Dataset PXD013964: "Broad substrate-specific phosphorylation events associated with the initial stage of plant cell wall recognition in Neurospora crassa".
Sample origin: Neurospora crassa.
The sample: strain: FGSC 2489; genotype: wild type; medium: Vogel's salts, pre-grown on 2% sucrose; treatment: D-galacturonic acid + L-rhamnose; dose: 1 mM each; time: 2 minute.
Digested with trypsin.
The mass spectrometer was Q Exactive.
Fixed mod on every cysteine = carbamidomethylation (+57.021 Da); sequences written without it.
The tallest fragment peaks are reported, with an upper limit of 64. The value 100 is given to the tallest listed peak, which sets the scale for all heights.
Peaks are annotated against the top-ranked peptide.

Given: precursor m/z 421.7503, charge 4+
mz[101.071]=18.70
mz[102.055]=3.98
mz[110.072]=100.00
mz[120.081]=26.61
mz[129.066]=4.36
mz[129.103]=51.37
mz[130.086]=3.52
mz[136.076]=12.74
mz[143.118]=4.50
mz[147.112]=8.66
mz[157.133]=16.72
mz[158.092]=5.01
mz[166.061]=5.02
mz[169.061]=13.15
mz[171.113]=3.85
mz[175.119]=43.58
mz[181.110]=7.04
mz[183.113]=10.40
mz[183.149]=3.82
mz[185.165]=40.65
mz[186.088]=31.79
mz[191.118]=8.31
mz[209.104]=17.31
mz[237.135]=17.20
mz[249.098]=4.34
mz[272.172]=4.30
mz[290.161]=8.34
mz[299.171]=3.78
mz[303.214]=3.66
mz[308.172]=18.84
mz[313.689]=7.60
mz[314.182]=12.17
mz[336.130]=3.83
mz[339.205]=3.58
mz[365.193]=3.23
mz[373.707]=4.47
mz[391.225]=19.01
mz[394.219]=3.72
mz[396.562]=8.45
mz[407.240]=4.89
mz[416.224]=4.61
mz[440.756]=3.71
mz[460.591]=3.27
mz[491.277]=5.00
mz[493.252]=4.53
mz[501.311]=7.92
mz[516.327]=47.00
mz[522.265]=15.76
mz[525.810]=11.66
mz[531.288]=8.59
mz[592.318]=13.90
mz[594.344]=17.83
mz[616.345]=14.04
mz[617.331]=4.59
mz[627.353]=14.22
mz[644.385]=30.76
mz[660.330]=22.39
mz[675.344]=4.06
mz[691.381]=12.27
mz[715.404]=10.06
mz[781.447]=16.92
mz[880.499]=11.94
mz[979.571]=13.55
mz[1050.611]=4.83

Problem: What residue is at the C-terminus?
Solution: R = arginine.

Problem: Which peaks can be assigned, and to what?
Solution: y1 +R 175.119, y2 +K 303.214, y5 +GGV 516.327, y6 +Q 644.385, y7 +H 781.447, y7(2+) 391.225, y8 +V 880.499, y8(2+) 440.756, y9 +V 979.571, y10 +A 1050.611, y10(2+) 525.810, y11(2+) +H 594.344, y11(3+) 396.562, y14(3+) +GQV 491.277, b14(2+) 691.381, y1-NH3 158.092, y6-NH3 627.353, y6-NH3(2+) 314.182, b6-H2O 616.345, b6-NH3 617.331, b8-NH3(2+) 394.219, a2 185.165, int. IG-CO 143.118, int. IG 171.113, int. GQ 186.088, int. HA 209.104, int. VH 237.135, int. IGQ 299.171, int. VHA 308.172, int. QVH 365.193, int. VHAV 407.240, imm(Q) 101.071, imm(H) 110.072

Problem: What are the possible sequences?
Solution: VIGQVHAVVHQGGVKR (0.99)

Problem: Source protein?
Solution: Cell wall biogenesis protein Ecm15 (NCU06201, U9W4M3), residues 103 to 118.

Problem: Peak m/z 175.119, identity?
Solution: The peak at m/z 175.119 is y1: the last residue (R), charge 1+.